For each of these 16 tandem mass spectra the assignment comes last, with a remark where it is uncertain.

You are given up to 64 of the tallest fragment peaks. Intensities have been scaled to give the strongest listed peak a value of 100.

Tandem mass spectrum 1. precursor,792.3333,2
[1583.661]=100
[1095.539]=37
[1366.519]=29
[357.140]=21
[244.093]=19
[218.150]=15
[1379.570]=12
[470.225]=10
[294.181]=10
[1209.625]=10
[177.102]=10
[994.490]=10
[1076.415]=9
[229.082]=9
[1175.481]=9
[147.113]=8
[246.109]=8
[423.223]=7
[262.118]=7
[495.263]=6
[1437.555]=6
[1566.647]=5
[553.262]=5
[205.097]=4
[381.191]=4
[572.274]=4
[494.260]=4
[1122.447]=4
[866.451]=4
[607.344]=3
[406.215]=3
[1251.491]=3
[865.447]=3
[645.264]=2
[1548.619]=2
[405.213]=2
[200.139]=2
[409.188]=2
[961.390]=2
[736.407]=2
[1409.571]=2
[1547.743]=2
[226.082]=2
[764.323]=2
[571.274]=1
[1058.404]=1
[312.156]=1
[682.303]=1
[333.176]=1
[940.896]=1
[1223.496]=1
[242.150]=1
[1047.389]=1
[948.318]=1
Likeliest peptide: no confident match

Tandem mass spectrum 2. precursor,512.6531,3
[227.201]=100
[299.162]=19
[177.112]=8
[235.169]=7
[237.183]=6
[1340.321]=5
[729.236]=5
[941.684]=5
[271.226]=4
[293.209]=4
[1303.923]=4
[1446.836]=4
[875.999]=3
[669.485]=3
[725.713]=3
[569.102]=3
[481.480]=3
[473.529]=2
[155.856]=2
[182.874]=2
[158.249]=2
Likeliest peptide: unidentified

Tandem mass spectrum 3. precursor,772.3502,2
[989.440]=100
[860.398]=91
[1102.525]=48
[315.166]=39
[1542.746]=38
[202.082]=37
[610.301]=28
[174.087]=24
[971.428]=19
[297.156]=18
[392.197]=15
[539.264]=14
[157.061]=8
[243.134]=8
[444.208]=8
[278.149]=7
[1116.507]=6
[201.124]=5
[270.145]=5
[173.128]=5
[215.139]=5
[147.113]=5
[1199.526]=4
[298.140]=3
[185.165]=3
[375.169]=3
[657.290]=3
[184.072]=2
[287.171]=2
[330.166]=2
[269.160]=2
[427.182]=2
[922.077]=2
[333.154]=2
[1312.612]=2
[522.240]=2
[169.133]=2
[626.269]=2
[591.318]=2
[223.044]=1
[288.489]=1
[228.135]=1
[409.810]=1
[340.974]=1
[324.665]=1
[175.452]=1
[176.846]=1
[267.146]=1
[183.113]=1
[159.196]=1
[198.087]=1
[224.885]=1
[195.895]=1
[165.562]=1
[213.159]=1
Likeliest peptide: unknown

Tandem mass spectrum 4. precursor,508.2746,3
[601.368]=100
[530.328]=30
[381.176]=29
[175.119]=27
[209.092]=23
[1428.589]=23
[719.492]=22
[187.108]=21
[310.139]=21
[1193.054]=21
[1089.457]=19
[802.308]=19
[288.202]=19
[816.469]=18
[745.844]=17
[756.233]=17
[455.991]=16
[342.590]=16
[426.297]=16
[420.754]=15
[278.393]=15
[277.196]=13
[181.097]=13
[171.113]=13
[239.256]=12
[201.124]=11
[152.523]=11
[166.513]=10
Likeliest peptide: no peptide assigned

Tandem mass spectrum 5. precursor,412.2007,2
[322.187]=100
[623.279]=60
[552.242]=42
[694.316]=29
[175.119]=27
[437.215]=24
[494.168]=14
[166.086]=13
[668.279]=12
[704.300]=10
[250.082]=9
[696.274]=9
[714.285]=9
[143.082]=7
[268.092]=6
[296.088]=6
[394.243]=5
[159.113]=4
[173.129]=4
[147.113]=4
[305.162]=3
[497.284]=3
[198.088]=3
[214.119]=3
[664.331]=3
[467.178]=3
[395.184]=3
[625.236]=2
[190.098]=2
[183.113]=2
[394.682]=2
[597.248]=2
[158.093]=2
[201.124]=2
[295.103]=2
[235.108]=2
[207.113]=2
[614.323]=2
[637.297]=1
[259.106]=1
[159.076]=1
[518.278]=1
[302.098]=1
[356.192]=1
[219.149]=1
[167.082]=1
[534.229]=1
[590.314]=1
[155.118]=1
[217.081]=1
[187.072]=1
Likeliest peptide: no confident match

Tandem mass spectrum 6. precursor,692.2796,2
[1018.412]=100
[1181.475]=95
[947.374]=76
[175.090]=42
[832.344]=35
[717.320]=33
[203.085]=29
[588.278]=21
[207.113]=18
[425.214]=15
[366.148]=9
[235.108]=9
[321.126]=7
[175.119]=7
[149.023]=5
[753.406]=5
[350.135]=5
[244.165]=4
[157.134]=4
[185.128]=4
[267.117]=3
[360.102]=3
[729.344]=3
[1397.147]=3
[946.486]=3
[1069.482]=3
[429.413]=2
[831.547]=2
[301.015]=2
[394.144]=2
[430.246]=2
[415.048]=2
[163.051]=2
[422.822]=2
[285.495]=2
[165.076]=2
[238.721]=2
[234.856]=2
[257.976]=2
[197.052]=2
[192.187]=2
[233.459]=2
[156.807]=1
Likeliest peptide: unidentified

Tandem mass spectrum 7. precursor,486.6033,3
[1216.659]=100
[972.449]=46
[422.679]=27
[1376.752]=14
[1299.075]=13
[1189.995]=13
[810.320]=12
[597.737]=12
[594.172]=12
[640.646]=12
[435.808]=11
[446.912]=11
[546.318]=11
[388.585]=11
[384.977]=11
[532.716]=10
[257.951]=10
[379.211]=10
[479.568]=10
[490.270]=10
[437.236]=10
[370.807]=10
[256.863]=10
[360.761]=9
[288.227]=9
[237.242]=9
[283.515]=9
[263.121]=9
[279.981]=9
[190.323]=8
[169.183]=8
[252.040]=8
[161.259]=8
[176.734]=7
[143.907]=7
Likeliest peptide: not identified

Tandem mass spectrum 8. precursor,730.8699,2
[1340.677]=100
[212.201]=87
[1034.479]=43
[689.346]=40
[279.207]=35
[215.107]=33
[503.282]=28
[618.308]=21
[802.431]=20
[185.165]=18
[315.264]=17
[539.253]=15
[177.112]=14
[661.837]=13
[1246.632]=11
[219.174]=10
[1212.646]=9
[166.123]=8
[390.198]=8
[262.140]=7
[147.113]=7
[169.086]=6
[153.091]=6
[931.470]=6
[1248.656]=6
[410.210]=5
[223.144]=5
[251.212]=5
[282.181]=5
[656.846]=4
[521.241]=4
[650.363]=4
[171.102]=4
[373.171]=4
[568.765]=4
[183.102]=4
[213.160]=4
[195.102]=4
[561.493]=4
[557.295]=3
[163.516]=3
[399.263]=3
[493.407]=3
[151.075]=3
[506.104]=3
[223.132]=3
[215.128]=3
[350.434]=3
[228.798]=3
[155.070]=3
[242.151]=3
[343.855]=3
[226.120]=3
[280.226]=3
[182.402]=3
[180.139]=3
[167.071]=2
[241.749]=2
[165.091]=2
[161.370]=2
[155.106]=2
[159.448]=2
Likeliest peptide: no peptide assigned

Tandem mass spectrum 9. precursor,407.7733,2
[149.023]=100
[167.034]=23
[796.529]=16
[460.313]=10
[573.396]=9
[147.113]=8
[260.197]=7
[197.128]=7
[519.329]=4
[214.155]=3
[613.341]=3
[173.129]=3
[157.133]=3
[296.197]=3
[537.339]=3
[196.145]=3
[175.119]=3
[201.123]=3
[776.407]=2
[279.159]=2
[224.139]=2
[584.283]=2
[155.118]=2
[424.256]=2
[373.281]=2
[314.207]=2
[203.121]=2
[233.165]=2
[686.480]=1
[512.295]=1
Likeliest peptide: QLLSIIK (30%); else QILSILK (30%); else QLLSLLK (30%)
Peak labels for the first candidate:
[149.023]=100 <unassigned>
[167.034]=23 <unassigned>
[796.529]=16 <unassigned>
[460.313]=10 <y4>
[573.396]=9 <y5>
[147.113]=8 <y1>
[260.197]=7 <y2>
[197.128]=7 <unassigned>
[519.329]=4 <unassigned>
[214.155]=3 <a2>
[613.341]=3 <unassigned>
[173.129]=3 <unassigned>
[157.133]=3 <unassigned>
[296.197]=3 <int. LLS-H2O>
[537.339]=3 <b5-H2O>
[196.145]=3 <unassigned>
[175.119]=3 <unassigned>
[201.123]=3 <unassigned>
[776.407]=2 <unassigned>
[279.159]=2 <unassigned>
[224.139]=2 <b2-H2O>
[584.283]=2 <unassigned>
[155.118]=2 <unassigned>
[424.256]=2 <b4-H2O>
[373.281]=2 <y3>
[314.207]=2 <int. LLS>
[203.121]=2 <unassigned>
[233.165]=2 <unassigned>
[686.480]=1 <y6>
[512.295]=1 <unassigned>

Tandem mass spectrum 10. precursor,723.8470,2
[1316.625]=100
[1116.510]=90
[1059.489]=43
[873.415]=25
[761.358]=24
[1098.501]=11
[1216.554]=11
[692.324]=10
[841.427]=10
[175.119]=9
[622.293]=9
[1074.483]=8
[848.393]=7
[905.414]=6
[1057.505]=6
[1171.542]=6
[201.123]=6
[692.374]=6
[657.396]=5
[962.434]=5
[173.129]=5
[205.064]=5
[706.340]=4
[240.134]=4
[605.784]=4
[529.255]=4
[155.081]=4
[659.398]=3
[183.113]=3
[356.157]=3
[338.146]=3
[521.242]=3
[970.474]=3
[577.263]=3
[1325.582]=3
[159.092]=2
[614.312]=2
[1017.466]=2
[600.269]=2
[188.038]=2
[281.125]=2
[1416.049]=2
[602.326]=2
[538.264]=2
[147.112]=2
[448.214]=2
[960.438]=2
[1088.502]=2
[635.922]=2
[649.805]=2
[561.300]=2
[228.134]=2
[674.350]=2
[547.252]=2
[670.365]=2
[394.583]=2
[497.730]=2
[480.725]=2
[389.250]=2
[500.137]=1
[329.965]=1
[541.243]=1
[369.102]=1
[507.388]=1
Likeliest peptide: not identified

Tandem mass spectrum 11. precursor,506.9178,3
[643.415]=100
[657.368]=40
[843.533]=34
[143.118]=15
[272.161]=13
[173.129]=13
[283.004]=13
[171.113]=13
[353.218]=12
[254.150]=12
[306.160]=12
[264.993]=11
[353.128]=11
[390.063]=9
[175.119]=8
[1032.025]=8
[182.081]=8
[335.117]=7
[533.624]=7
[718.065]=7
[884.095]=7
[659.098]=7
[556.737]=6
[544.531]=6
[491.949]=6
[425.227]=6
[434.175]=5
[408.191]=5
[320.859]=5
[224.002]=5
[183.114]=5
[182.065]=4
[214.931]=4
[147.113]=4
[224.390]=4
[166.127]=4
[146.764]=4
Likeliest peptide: none found

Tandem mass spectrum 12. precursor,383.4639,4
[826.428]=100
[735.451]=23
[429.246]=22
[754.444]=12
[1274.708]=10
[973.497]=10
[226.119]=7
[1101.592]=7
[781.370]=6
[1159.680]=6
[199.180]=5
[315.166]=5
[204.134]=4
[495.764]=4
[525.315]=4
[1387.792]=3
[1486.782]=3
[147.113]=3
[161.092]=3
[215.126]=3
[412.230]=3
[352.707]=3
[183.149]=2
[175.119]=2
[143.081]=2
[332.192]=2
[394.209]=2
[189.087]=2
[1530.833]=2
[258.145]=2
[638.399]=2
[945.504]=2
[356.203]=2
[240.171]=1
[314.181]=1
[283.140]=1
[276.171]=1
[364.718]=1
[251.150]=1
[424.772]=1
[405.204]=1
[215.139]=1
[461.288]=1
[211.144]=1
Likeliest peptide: unassigned

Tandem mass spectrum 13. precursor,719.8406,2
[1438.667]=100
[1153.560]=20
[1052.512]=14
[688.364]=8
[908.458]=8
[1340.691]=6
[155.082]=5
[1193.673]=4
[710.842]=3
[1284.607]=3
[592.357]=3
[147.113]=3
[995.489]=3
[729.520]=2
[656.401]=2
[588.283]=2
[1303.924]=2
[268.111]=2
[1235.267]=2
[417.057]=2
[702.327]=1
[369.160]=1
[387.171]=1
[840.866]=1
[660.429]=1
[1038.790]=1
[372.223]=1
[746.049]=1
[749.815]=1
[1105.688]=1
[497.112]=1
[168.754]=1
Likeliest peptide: unknown

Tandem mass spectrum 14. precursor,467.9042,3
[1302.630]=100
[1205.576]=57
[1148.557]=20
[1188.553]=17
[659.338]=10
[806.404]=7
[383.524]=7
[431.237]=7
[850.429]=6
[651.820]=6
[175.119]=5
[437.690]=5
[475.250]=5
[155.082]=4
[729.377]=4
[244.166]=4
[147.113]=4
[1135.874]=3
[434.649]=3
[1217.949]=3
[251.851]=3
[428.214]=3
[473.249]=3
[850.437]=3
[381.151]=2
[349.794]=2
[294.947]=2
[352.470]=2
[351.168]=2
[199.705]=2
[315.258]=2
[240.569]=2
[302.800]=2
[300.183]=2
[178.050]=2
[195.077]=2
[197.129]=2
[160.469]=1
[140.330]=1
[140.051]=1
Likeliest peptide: VPGPSNGPQHAQGR (90%)
Error: -0.1 ppm
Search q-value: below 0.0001
Peak labels:
[1302.630]=100 <y13>
[1205.576]=57 <y12>
[1148.557]=20 <y11>
[1188.553]=17 <y12-NH3>
[659.338]=10 <unassigned>
[806.404]=7 <unassigned>
[383.524]=7 <y11+++>
[431.237]=7 <y4>
[850.429]=6 <y8>
[651.820]=6 <y13++>
[175.119]=5 <y1>
[437.690]=5 <unassigned>
[475.250]=5 <unassigned>
[155.082]=4 <int. PG>
[729.377]=4 <unassigned>
[244.166]=4 <unassigned>
[147.113]=4 <unassigned>
[1135.874]=3 <unassigned>
[434.649]=3 <unassigned>
[1217.949]=3 <unassigned>
[251.851]=3 <unassigned>
[428.214]=3 <unassigned>
[473.249]=3 <unassigned>
[850.437]=3 <unassigned>
[381.151]=2 <unassigned>
[349.794]=2 <unassigned>
[294.947]=2 <unassigned>
[352.470]=2 <unassigned>
[351.168]=2 <unassigned>
[199.705]=2 <unassigned>
[315.258]=2 <unassigned>
[240.569]=2 <unassigned>
[302.800]=2 <unassigned>
[300.183]=2 <unassigned>
[178.050]=2 <unassigned>
[195.077]=2 <unassigned>
[197.129]=2 <b2>
[160.469]=1 <unassigned>
[140.330]=1 <unassigned>
[140.051]=1 <unassigned>

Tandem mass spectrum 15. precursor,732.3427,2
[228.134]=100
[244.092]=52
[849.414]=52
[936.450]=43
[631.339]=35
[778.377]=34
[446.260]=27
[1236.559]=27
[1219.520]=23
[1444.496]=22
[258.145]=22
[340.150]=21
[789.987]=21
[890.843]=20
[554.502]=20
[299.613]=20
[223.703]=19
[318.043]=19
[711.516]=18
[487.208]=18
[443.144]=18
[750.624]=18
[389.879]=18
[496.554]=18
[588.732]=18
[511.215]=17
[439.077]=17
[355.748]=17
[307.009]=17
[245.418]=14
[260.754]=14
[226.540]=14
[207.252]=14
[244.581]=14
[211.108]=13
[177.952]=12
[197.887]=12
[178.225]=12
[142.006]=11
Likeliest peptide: LNEGNSAM(ox)ANGIEK (90%)
Error: -0.9 ppm
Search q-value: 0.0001
Protein's organism: Mus musculus
Peak labels:
[228.134]=100 <b2>
[244.092]=52 <int. NE>
[849.414]=52 <y8>
[936.450]=43 <y9>
[631.339]=35 <y6>
[778.377]=34 <y7>
[446.260]=27 <y4>
[1236.559]=27 <y12>
[1219.520]=23 <y12-NH3>
[1444.496]=22 <unassigned>
[258.145]=22 <y2-H2O>
[340.150]=21 <b3-NH3>
[789.987]=21 <unassigned>
[890.843]=20 <unassigned>
[554.502]=20 <unassigned>
[299.613]=20 <unassigned>
[223.703]=19 <unassigned>
[318.043]=19 <unassigned>
[711.516]=18 <unassigned>
[487.208]=18 <unassigned>
[443.144]=18 <unassigned>
[750.624]=18 <unassigned>
[389.879]=18 <unassigned>
[496.554]=18 <unassigned>
[588.732]=18 <unassigned>
[511.215]=17 <b5-NH3>
[439.077]=17 <unassigned>
[355.748]=17 <unassigned>
[307.009]=17 <unassigned>
[245.418]=14 <unassigned>
[260.754]=14 <unassigned>
[226.540]=14 <unassigned>
[207.252]=14 <unassigned>
[244.581]=14 <unassigned>
[211.108]=13 <b2-NH3>
[177.952]=12 <unassigned>
[197.887]=12 <unassigned>
[178.225]=12 <unassigned>
[142.006]=11 <unassigned>

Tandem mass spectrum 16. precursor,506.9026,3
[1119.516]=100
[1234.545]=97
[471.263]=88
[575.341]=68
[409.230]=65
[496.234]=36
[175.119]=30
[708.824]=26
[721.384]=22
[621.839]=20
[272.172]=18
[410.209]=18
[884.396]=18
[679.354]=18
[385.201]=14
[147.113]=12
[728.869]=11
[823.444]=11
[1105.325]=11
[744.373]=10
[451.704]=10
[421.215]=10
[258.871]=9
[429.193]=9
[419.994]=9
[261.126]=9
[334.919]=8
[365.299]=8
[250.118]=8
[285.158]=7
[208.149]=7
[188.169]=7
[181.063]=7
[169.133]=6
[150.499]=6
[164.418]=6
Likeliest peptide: NGLDQGDEDFRPR (99%)
Error: +0.1 ppm
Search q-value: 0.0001
Peak labels:
[1119.516]=100 <y9>
[1234.545]=97 <y10>
[471.263]=88 <unassigned>
[575.341]=68 <y4>
[409.230]=65 <unassigned>
[496.234]=36 <y8++>
[175.119]=30 <y1>
[708.824]=26 <unassigned>
[721.384]=22 <unassigned>
[621.839]=20 <unassigned>
[272.172]=18 <y2>
[410.209]=18 <y6++>
[884.396]=18 <unassigned>
[679.354]=18 <unassigned>
[385.201]=14 <unassigned>
[147.113]=12 <unassigned>
[728.869]=11 <unassigned>
[823.444]=11 <unassigned>
[1105.325]=11 <unassigned>
[744.373]=10 <unassigned>
[451.704]=10 <unassigned>
[421.215]=10 <unassigned>
[258.871]=9 <unassigned>
[429.193]=9 <unassigned>
[419.994]=9 <unassigned>
[261.126]=9 <unassigned>
[334.919]=8 <unassigned>
[365.299]=8 <unassigned>
[250.118]=8 <unassigned>
[285.158]=7 <b3>
[208.149]=7 <unassigned>
[188.169]=7 <unassigned>
[181.063]=7 <unassigned>
[169.133]=6 <unassigned>
[150.499]=6 <unassigned>
[164.418]=6 <unassigned>

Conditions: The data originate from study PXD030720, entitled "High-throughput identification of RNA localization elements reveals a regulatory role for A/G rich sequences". Source species: Mus musculus. Proteins were digested with trypsin. Mass spectrometer: Q Exactive HF. These are deconvoluted peaks, so an ion of higher charge, the precursor included, can appear at its 1+ m/z.